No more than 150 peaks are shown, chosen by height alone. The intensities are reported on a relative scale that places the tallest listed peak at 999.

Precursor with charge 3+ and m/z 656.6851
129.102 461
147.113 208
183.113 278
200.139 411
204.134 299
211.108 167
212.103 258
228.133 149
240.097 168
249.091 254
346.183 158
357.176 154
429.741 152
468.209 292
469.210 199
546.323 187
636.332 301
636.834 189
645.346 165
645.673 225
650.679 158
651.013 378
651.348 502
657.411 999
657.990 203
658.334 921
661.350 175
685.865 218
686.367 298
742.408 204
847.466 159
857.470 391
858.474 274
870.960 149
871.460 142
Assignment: QVEQLVNGDKPVDAASLGK (99%)
Mass error: +0.6 ppm | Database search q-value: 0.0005 | Precursor neutral mass: 1967.033 Da
Annotation: {"129.10": "y1-H2O", "147.11": "y1", "200.14": "a2", "204.13": "y2", "211.11": "b2-NH3", "228.13": "b2", "357.18": "b3", "468.21": "b4-NH3", "546.32": "y6", "636.33": "y13^2", "636.83": "y13^2 isotope", "645.35": "b12-H2O^2", "650.68": "parent-H2O^3", "651.01": "parent-NH3^3", "651.35": "parent-NH3^3 isotope", "661.35": "y7", "685.87": "y14^2", "686.37": "y14^2 isotope", "742.41": "y15^2", "857.47": "y9", "858.47": "y9 isotope", "870.96": "y17^2", "871.46": "y17^2 isotope"}

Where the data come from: The sample: material: biological traces on historical clothing; extract: SDS-PAGE single band, trypsin digest. Proteolysis was carried out with trypsin. The instrument in this experiment was Orbitrap Astral.